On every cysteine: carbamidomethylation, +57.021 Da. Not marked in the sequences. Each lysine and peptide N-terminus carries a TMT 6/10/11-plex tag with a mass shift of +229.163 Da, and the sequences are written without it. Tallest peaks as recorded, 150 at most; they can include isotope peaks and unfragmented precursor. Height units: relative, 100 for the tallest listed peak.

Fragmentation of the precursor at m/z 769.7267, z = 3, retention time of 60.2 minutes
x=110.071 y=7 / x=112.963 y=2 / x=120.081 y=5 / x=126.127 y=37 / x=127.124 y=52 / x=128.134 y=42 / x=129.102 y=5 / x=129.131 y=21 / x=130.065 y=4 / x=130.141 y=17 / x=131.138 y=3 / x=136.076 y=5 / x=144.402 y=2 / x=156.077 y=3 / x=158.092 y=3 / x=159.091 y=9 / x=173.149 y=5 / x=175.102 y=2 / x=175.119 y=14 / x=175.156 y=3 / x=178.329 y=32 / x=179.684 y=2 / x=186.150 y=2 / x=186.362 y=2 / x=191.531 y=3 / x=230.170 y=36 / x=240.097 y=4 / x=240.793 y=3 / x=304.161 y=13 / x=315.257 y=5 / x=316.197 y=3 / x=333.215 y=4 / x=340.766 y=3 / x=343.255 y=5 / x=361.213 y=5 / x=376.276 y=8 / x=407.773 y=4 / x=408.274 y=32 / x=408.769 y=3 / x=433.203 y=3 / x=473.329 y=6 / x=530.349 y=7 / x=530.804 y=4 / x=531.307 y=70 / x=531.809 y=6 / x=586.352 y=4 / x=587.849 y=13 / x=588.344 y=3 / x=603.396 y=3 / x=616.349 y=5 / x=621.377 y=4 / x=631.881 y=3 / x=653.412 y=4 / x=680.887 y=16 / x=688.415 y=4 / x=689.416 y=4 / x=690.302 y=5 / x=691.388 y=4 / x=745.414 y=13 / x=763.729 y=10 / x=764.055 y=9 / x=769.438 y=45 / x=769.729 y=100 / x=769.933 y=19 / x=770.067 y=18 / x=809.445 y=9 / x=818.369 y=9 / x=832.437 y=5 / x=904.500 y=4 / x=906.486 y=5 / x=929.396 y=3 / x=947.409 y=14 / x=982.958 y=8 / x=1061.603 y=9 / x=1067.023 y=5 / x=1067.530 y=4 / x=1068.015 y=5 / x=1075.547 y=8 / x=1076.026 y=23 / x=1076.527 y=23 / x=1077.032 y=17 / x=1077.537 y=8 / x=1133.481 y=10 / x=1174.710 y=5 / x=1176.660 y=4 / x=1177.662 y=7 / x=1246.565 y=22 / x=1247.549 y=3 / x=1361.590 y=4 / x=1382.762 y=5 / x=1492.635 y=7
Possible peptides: {"IKDMDLWEQQEEER": "near certain"}
Mods: only the fixed ones
Intensity explained: 64%
Bond coverage: 11 of 13
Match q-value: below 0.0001
Organism: Homo sapiens
Neutral mass: 2306.158 Da
Order taken from the database: K2-D3, Q10-E11
Ions assigned: 126.127 [reporter ion], 127.124 [reporter ion], 128.134 [reporter ion], 129.131 [reporter ion], 130.141 [reporter ion], 131.138 [reporter ion], 158.092 [y1-NH3], 159.091 [Imm-W], 175.119 [y1], 230.170 [tag ion], 304.161 [y2], 315.257 [a1], 343.255 [b1], 408.274 [b3^2+], 433.203 [y3], 531.307 [b5^2+], 531.809 [b5^2+ M+1], 587.849 [b6^2+], 680.887 [b7^2+], 690.302 [y5], 745.414 [b8^2+], 763.729 [parent-H2O^3+], 769.729 [parent^3+], 770.067 [parent^3+ M+1], 809.445 [b9^2+], 818.369 [y6], 929.396 [y7-H2O], 947.409 [y7], 982.958 [y13^2+], 1061.603 [b5], 1067.023 [b13^2+], 1067.530 [b13^2+ M+1], 1133.481 [y8], 1246.565 [y9], 1361.590 [y10], 1492.635 [y11]

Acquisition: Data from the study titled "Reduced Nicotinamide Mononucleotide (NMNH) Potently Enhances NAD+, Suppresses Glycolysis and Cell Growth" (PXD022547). Biological source: Homo sapiens. Conditions of this sample: material: cultured cells. Peptides were generated by digestion with trypsin. Mass spectrometer: Orbitrap Fusion Lumos. Fragmentation method: HCD.